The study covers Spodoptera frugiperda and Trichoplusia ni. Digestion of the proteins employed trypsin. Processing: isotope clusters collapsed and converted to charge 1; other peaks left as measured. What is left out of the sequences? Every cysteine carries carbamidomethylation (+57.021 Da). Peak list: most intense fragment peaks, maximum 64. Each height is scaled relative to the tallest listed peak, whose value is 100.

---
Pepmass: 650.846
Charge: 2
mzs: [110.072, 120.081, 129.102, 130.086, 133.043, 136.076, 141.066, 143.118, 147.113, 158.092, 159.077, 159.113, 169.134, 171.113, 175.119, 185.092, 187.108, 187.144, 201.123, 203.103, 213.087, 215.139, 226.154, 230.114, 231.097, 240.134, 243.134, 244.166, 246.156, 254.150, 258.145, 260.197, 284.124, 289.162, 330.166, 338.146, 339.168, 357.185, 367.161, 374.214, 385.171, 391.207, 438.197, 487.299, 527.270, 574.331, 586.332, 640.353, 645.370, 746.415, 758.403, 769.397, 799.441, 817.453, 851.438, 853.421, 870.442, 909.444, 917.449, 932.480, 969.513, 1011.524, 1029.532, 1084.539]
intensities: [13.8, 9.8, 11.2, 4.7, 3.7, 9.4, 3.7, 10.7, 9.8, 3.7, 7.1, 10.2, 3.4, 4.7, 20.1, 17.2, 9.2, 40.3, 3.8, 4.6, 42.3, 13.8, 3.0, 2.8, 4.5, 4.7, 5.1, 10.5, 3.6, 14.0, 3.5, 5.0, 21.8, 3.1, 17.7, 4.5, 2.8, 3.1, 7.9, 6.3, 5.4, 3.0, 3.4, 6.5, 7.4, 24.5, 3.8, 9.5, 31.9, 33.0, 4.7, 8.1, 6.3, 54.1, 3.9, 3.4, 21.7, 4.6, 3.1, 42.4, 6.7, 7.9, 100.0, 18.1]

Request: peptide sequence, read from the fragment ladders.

The precursor is at m/z 650.846, its charge is 2+, and its neutral mass is 1299.677 Da.

Take water plus a proton (19.018) as the start and read the y series from the C-terminus:
y1 175.119: +156.101 = R
y2 246.156: +71.037 = A
y3 374.214: +128.058 = Q
y4 487.299: +113.085 = L/I
y5 574.331: +87.032 = S
y6 645.370: +71.039 = A
y7 746.415: +101.045 = T
y8 817.453: +71.038 = A
y9 932.480: +115.027 = D
y10 1029.532: +97.052 = P
From the last y ion to the whole peptide (MH+): 271.15 = residues not identified by this step

That gives <271.15>PDATASLQAR; these steps do not settle the rest. I and L are not distinguished.

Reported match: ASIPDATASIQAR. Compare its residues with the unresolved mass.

The gap of 271.15 is ASI, calculated 271.153.
The whole peptide comes to 1299.678 Da, against 1299.677 measured.

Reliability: 0.99
Matched peaks: {"141.066": "b2-H2O", "158.092": "y1-NH3", "159.077": "b2", "175.119": "y1", "185.092": "int. PD-CO", "201.123": "int. SI", "213.087": "int. PD", "244.166": "a3", "246.156": "y2", "254.150": "b3-H2O", "284.124": "int. PDA", "357.185": "y3-NH3", "374.214": "y3", "385.171": "int. PDAT", "487.299": "y4", "574.331": "y5", "645.370": "y6", "746.415": "y7", "799.441": "y8-H2O", "817.453": "y8", "932.480": "y9", "1011.524": "y10-H2O", "1029.532": "y10"}